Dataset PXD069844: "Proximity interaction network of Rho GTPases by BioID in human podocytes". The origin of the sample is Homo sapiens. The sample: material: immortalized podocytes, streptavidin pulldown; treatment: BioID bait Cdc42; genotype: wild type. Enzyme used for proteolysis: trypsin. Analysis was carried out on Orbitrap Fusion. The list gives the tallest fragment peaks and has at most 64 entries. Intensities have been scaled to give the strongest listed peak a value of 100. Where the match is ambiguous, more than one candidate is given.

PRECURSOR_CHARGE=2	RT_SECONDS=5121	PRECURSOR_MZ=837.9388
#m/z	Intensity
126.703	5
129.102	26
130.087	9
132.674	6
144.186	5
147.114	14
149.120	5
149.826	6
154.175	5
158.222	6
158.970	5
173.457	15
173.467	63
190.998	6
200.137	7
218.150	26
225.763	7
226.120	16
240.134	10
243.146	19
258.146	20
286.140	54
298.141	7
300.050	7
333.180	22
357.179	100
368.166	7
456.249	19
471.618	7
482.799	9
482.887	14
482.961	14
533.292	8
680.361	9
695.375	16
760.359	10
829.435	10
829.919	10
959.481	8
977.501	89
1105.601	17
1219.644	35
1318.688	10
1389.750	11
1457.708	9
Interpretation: [Formyl]-TGVAVNKPAEFTVDAK
Est. probability: 90%
PTMs: formylation on the N-terminus | Chemical formula: C74H119N19O25 | Monoisotopic mass: 1673.8625 Da | Error: +0.4 ppm | Intensity explained: 69% | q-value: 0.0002 | Taxon: Homo sapiens | Measured neutral mass: 1673.863 Da | Residues the ladder does not order: T1-V3, P8-E10, T12-V13
Labelled peaks: 147.114 [y1] | 218.150 [y2] | 333.180 [y3] | 533.292 [y5] | 680.361 [y6] | 977.501 [y9] | 1105.601 [y10] | 1219.644 [y11] | 1318.688 [y12] | 1389.750 [y13] | 695.375 [y13(2+)] | 286.140 [b3] | 357.179 [b4] | 456.249 [b5] | 1457.708 [b14] | 129.102 [y1-18] | 130.087 [y1-17] | 959.481 [y9-18] | 258.146 [a3] | 829.435 [precursor-17(2+)] | 243.146 [internal NK] | 298.141 [internal PAE]